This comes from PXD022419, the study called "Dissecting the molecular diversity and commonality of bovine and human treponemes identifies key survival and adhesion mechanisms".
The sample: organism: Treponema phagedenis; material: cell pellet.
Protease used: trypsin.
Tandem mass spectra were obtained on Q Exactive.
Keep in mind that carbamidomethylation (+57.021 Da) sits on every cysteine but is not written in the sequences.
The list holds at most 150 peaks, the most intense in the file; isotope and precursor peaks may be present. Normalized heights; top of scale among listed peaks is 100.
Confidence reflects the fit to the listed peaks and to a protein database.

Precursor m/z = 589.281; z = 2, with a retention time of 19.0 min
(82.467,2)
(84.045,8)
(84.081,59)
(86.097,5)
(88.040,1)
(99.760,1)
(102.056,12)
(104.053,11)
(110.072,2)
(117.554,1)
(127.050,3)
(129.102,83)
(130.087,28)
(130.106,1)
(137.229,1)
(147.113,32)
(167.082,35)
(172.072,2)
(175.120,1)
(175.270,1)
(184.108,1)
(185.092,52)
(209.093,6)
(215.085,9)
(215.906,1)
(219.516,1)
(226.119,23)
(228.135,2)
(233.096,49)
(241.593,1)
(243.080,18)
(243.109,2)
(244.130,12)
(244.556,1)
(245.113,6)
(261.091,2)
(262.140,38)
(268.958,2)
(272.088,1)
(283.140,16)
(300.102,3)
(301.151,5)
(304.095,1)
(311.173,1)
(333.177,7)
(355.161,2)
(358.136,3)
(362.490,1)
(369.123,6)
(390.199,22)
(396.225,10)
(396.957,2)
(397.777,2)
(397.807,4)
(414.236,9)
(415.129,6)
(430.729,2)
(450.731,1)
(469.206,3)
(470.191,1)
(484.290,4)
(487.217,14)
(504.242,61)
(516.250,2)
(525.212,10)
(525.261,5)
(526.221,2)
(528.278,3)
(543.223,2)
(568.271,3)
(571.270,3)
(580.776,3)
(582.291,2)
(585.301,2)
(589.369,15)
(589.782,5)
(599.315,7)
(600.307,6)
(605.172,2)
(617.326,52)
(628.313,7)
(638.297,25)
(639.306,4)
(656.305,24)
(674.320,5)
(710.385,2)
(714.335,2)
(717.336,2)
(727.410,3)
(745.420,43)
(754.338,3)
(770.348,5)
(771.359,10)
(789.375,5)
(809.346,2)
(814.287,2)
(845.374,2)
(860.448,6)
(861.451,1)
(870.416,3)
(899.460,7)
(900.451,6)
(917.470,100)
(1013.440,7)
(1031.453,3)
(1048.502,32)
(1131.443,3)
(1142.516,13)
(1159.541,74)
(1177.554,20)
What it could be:
1. EMGDKINGADK	0.99
PTMs: none | Elemental formula: C47H80N14O19S | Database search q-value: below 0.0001
Ions assigned: 147.113 (y1 +K) | 262.140 (y2 +D) | 333.177 (y3 +A) | 390.199 (y4 +G) | 504.242 (y5 +N) | 617.326 (y6 +I) | 745.420 (y7 +K) | 860.448 (y8 +D) | 430.729 (y8++) | 917.470 (y9 +G) | 1048.502 (y10 +M) | 261.091 (b2 +EM) | 674.320 (b6) | 1031.453 (b10) | 129.102 (y1-H2O) | 130.087 (y1-NH3) | 244.130 (y2-H2O) | 245.113 (y2-NH3) | 487.217 (y5-NH3) | 599.315 (y6-H2O) | 727.410 (y7-H2O) | 899.460 (y9-H2O) | 900.451 (y9-NH3) | 516.250 (y10-NH3++) | 243.080 (b2-H2O) | 300.102 (b3-H2O) | 415.129 (b4-H2O) | 543.223 (b5-H2O) | 656.305 (b6-H2O) | 770.348 (b7-H2O) | 1013.440 (b10-H2O) | 102.056 (a1) | 233.096 (a2) | 1177.554 (precursor) | 172.072 (int(NG)) | 228.135 (int(IN)) | 243.109 (int(NGA)) | 301.151 (int(GDK)) | 304.095 (int(MGD)) | 358.136 (int(NGAD)) | 414.236 (int(GDKI)) | 84.045 (E-H2O immonium) | 84.081 (K-NH3 immonium) | 86.097 (L/I immonium) | 88.040 (D immonium) | 104.053 (M immonium) | 130.106 (y1-H2O isotope) | 861.451 (y8 isotope)